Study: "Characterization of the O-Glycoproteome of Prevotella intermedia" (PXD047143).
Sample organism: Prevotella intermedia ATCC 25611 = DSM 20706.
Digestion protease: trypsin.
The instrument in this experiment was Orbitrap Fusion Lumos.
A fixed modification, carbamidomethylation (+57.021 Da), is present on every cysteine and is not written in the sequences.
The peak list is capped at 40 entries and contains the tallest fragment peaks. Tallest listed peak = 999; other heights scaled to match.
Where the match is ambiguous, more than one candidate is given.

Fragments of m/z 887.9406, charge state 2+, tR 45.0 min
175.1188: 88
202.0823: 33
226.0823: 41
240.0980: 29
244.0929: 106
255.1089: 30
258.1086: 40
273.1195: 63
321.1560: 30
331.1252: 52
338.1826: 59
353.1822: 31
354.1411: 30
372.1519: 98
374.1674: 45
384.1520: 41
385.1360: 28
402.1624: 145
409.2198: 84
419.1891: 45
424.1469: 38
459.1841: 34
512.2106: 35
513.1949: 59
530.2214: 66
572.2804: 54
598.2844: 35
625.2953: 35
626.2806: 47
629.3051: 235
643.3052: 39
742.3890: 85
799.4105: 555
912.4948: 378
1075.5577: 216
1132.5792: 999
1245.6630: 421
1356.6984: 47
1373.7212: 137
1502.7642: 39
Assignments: y1 at 175.1188, int. SN at 202.0823, int. NE-H2O at 226.0823, int. EQ-H2O at 240.0980, int. NE at 244.0929, b3-H2O at 255.1089, int. EQ at 258.1086, b3 at 273.1195, y2-NH3 at 321.1560, int. SNE at 331.1252, y2 at 338.1826, int. NEQ-H2O at 354.1411, int. NEQ at 372.1519, a4 at 374.1674, b4-H2O at 384.1520, b4-NH3 at 385.1360, b4 at 402.1624, y3 at 409.2198, int. SNEQ at 459.1841, b5-H2O at 512.2106, b5-NH3 at 513.1949, b5 at 530.2214, y4 at 572.2804, b6-H2O at 625.2953, b6-NH3 at 626.2806, y5 at 629.3051, b6 at 643.3052, y6 at 742.3890, y7 at 799.4105, y8 at 912.4948, y9 at 1075.5577, y10 at 1132.5792, y11 at 1245.6630, y12-NH3 at 1356.6984, y12 at 1373.7212, y13 at 1502.7642
Leading candidate: ASNEQLGYLGLGYAYR, 99%
Mods: none; Elemental formula: C80H119N21O25; Calculated monoisotopic mass: 1773.8686 Da; Intensity explained: 97%; Backbone bonds with an ion: 13 of 15; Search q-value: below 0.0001; Residues whose order the peaks leave open: A1-N3